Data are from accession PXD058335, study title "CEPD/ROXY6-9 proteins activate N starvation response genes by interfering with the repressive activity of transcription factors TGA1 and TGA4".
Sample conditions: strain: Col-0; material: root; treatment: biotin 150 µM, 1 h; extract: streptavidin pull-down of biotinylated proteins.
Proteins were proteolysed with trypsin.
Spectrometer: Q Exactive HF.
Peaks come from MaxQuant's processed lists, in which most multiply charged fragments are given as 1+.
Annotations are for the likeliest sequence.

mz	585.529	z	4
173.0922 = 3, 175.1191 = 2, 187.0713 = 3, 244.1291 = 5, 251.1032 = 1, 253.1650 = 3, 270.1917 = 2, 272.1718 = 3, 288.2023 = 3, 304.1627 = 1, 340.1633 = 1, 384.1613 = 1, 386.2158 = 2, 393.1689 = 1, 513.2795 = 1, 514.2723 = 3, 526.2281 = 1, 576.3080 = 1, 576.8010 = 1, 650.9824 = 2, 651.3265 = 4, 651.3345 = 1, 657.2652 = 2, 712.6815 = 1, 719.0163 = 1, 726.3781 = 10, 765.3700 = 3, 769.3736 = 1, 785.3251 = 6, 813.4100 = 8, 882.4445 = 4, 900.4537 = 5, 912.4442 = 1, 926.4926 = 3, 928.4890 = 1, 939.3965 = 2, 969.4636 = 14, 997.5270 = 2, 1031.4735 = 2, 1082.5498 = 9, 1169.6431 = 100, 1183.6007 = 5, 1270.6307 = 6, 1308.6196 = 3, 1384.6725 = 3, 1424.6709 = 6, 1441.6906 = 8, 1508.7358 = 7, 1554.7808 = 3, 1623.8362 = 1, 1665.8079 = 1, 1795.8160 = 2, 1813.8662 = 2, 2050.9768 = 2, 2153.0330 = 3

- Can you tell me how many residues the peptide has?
  It contains 21 residues.

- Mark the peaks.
  - 175.1191: y1 +R
- 272.1718: y2 +P
- 386.2158: y3 +N
- 514.2723: y4 +Q
- 651.3345: y5 +H
- 765.3700: y6 +N
- 912.4442: y7 +F
- 969.4636: y8 +G
- 1082.5498: y9 +L
- 1183.6007: y10 +T
- 1270.6307: y11 +S
- 1384.6725: y12 +N
- 1441.6906: y13 +G
- 1554.7808: y14 +I
- 1813.8662: y16 +MQ
- 650.9824: y17³⁺ +H
- 2153.0330: y19 +TT
- 187.0713: b2 +DA
- 526.2281: b5 +TTH
- 657.2652: b6 +M
- 785.3251: b7 +Q
- 393.1689: b7²⁺
- 1424.6709: y13-NH3
- 769.3736: y14-NH3²⁺
- 1665.8079: y15-NH3
- 384.1613: b7-H2O²⁺
- 340.1633: int TTH

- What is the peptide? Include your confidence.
  DATTHMQIGNSTLGFNHQNPR
How sure: 0.99

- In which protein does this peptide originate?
  GYF domain-containing protein (At1g24300, F4I983), residues 1084 to 1104; the same sequence is also encoded elsewhere (other genes: 4).